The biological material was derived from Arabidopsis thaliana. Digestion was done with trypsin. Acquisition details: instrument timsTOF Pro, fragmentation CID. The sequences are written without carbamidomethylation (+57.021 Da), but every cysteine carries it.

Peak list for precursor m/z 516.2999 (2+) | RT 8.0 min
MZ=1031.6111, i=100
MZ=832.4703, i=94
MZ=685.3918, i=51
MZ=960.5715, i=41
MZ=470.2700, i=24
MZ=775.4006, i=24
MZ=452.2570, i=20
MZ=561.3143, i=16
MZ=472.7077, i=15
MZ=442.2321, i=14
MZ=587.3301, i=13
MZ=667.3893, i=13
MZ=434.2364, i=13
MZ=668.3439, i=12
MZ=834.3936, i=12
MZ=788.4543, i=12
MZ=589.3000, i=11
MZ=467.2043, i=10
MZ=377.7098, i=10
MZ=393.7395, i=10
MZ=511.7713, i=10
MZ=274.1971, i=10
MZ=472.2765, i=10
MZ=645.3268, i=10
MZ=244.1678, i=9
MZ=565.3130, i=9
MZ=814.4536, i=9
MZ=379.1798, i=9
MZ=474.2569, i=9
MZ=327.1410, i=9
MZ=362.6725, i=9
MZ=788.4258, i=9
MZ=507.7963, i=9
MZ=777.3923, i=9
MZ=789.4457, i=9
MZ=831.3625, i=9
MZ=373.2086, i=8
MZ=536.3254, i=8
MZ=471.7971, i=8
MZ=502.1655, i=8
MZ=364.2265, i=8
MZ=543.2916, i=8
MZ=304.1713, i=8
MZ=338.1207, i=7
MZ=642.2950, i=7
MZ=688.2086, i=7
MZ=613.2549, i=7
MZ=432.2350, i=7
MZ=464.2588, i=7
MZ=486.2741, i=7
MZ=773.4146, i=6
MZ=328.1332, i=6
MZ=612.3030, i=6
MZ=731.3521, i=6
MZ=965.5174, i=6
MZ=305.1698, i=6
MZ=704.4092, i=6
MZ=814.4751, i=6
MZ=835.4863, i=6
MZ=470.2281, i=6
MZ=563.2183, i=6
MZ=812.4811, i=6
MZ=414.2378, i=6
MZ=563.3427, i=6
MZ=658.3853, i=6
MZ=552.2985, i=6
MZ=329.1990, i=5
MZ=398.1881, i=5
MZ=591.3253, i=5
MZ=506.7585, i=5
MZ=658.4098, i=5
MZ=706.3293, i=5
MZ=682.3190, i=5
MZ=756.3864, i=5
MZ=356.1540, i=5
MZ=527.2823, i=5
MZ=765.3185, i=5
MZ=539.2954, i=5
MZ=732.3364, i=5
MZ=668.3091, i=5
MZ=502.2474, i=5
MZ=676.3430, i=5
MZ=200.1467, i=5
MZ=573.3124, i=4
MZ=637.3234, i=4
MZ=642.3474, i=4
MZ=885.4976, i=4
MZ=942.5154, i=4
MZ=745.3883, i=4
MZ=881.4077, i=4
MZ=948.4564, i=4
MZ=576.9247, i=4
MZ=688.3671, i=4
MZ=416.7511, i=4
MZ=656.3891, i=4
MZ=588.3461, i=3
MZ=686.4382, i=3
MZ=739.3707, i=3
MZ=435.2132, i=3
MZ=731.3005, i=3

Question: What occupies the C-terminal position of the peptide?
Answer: Lysine (K)

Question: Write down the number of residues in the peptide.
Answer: Its length is 9 residues.

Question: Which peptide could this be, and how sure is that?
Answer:
* AKFSKPEPK | 99%

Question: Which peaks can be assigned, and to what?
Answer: 244.1678 -> y2, 329.1990 -> b3-H2O, 373.2086 -> y3, 434.2364 -> b4, 442.2321 -> internal SKPE, 452.2570 -> y4-H2O, 470.2700 -> y4, 472.2765 -> y8-NH3++, 507.7963 -> p-NH3++, 667.3893 -> y6-H2O, 685.3918 -> y6, 788.4258 -> b7, 814.4536 -> y7-H2O, 832.4703 -> y7, 885.4976 -> b8, 960.5715 -> y8

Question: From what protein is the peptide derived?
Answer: PHD finger protein ALFIN-LIKE 4 (AL4, O81488), residues 171 to 179; it is shared, with other genes numbering 1.

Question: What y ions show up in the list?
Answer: y2, y3, y4, y6, y7 and y8.

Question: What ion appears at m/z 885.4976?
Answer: m/z 885.4976 corresponds to b8, i.e. the first 8 residues (AKFSKPEP), charge 1+.

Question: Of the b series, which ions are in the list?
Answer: b4, b7 and b8.